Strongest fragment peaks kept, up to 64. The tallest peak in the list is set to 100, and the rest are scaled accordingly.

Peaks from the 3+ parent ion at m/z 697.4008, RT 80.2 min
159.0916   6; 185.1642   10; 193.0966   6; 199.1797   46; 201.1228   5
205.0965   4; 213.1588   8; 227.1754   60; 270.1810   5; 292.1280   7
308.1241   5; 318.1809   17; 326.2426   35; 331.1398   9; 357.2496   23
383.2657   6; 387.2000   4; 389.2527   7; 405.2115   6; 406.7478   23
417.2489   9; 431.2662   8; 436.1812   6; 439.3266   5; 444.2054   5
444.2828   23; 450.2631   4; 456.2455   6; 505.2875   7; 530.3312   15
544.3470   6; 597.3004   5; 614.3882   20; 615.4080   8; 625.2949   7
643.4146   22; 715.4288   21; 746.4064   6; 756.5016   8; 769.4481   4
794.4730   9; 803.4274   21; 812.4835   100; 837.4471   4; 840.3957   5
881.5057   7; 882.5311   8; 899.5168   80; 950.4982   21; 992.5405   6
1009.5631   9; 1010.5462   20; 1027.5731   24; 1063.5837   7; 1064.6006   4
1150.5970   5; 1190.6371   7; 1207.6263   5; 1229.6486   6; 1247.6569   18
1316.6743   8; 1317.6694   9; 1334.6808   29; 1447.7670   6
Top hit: LIVIGFISGYQSPTGLSPIK - very strong, 99%
Modifications: none
Monoisotopic mass: 2089.1823 Da
Error: -0.8 ppm
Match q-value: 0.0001
Protein match: Prostaglandin reductase-3 (Ptgr3, Q8BGC4)
Location: 266-285
Organism: Mus musculus
Observed mass: 2089.181 Da
Stretches of unproven order: G5-F6, G15-L16, P18-K20
Fragment matches: 357.2496 is y3; 444.2828 is y4; 614.3882 is y6; 715.4288 is y7; 812.4835 is y8; 406.7478 is y8^2; 899.5168 is y9; 450.2631 is y9^2; 1027.5731 is y10; 1190.6371 is y11; 1247.6569 is y12; 1334.6808 is y13; 1447.7670 is y14; 227.1754 is b2; 326.2426 is b3; 439.3266 is b4; 643.4146 is b6; 756.5016 is b7; 270.1810 is y5-18^2; 794.4730 is y8-18; 881.5057 is y9-18; 1009.5631 is y10-18; 1010.5462 is y10-17; 505.2875 is y10-18^2; 1229.6486 is y12-18; 1316.6743 is y13-18; 1317.6694 is y13-17; 882.5311 is b9-18; 199.1797 is a2; 185.1642 is int(IV-28); 201.1228 is int(IS); 205.0965 is int(GF); 213.1588 is int(IV); 292.1280 is int(YQ); 308.1241 is int(SGY); 318.1809 is int(IGF); 383.2657 is int(IVIG); 405.2115 is int(GFIS); 417.2489 is int(VIGF); 431.2662 is int(IGFI); 436.1812 is int(SGYQ); 456.2455 is int(PTGLS)

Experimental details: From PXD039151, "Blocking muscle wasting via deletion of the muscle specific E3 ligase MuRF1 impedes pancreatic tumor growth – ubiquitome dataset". Material from Mus musculus was analysed. Recorded for this sample: material: tibialis anterior muscle (pooled); extract: diGly (K-ε-GG) ubiquitin remnant peptide enrichment. Enzyme used for proteolysis: trypsin. Mass spectrometer: Orbitrap Fusion Lumos. Fragmentation method: HCD.